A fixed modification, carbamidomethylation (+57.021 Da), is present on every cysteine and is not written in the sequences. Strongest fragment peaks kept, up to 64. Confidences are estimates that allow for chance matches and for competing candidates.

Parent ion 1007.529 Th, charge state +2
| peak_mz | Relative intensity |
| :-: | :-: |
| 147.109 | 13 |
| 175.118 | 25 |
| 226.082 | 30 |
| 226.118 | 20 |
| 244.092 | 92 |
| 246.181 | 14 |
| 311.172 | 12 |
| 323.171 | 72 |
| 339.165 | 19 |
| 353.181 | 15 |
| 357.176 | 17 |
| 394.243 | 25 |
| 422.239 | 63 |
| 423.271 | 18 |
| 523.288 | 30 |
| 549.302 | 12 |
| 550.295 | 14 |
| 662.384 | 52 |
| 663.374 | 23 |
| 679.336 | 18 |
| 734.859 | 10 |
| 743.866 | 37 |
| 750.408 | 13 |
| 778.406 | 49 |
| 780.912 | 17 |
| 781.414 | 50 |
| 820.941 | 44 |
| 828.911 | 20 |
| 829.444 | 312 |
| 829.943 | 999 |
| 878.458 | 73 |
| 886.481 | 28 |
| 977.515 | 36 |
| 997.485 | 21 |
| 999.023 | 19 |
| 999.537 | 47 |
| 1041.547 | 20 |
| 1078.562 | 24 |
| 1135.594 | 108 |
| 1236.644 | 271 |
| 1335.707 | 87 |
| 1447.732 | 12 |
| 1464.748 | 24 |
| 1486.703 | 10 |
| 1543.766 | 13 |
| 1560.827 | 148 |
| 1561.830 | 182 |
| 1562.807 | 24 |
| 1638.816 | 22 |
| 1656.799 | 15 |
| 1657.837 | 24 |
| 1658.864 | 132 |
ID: ENLPPQVTGTVTDLTSSVR
Probability correct: 99%
Modified residues: none | Chemical formula: C85H144N24O32 | Calculated mass: 2013.0378 Da | Intensity explained: 53% | From protein: Phosphoinositide phospholipase C (SMACR_07277, A0A8S8ZI49) | Location: 17-35 | Protein's organism: Sordaria macrospora | Stretches of unproven order: E1-N2, P5-Q6, T12-D13, T15-V18
Interpreted peaks: 175.12 [y1+], 549.30 [y5+], 662.38 [y6+], 878.46 [y8+], 977.52 [y9+], 1078.56 [y10+], 1135.59 [y11+], 1236.64 [y12+], 1335.71 [y13+], 1560.83 [y15+], 780.91 [y15++], 829.44 [y16++], 244.09 [b2+], 357.18 [b3+], 679.34 [b6+], 778.41 [b7+], 820.94 [y16-NH3++], 226.08 [b2-H2O+], 339.17 [b3-H2O+], 1447.73 [b14-H2O+], 750.41 [a7+], 999.02 [p-NH3++], 226.12 [PQ internal], 323.17 [PPQ internal], 422.24 [NLPP internal], 523.29 [PPQVT internal], 1561.83 [y15+ 13C]

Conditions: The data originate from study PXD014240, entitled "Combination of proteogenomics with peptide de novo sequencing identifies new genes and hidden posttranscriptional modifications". The sample under study is from Sordaria macrospora. Recorded for this sample: strain: R19027 (wild type); genotype: wild type; genome: PRJNA391581; material: mycelium; time: 7 days; medium: BMM liquid medium; method: trypsin digestion, pH 8. The peptides come from proteins digested with trypsin.